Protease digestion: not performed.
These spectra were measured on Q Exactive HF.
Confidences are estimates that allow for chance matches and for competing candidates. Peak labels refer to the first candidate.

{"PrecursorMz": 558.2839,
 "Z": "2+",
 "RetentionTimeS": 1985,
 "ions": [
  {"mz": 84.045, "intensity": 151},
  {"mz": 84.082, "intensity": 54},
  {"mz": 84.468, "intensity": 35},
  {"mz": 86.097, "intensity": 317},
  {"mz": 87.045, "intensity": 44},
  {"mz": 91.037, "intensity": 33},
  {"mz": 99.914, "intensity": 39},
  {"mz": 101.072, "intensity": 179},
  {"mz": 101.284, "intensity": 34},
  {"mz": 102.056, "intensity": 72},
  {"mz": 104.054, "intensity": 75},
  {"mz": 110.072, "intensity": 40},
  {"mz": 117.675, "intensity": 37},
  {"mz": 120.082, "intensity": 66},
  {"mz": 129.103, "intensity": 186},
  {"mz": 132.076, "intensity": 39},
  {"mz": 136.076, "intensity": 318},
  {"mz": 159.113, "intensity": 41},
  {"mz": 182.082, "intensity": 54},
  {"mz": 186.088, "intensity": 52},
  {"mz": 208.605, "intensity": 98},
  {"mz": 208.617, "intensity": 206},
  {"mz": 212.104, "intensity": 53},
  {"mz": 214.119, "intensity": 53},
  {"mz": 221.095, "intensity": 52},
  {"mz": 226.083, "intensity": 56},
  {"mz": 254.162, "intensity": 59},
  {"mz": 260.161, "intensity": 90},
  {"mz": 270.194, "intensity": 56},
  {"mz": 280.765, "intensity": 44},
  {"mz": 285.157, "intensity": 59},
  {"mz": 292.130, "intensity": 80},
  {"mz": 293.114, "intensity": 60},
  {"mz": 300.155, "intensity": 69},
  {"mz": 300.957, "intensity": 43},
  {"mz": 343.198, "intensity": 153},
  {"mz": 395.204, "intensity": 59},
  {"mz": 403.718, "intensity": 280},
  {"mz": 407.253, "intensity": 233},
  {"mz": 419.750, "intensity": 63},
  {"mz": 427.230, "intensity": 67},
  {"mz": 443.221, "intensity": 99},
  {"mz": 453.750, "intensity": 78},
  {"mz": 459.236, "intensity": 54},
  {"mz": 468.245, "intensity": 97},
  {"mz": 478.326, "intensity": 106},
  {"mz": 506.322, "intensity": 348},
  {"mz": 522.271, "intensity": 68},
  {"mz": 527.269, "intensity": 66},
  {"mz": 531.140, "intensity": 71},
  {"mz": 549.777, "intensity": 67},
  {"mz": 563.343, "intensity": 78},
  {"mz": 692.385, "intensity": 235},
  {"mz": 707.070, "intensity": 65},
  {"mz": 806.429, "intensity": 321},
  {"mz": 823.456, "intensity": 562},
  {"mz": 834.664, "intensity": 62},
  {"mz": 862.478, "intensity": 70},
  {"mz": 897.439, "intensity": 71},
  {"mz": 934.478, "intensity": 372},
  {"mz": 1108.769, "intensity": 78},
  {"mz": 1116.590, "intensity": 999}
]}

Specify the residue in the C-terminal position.
It is tyrosine (Y).

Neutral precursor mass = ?
Multiplying (m/z − 1.00728) by 2 gives a neutral mass of 1114.553 Da.

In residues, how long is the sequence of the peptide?
Number of residues: 9.

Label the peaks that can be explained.
m/z 182.082: y1 +Y
m/z 270.194: b2 +RL
m/z 407.253: b3 +H
m/z 506.322: b4 +V
m/z 563.343: b5 +G
m/z 692.385: b6 +E
m/z 806.429: b7 +N
m/z 403.718: b7++
m/z 292.130: y2-H2O
m/z 293.114: y2-NH3
m/z 395.204: b7-NH3++
m/z 459.236: b8-NH3++
m/z 478.326: a4
m/z 549.777: p-NH3++
m/z 84.045: imm. E-H2O
m/z 86.097: imm. L/I
m/z 101.072: imm. Q
m/z 102.056: imm. E
m/z 110.072: imm. H
m/z 136.076: imm. Y

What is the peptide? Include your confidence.
RLHVGENQY
Probability: 99%
Other candidates: none

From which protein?
Zinc finger protein 606 (ZNF606, Q8WXB4), residues 337 to 345.

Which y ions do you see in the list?
y1.

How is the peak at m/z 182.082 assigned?
The peak at m/z 182.082 belongs to y1, i.e. the last residue (Y), charge 1+.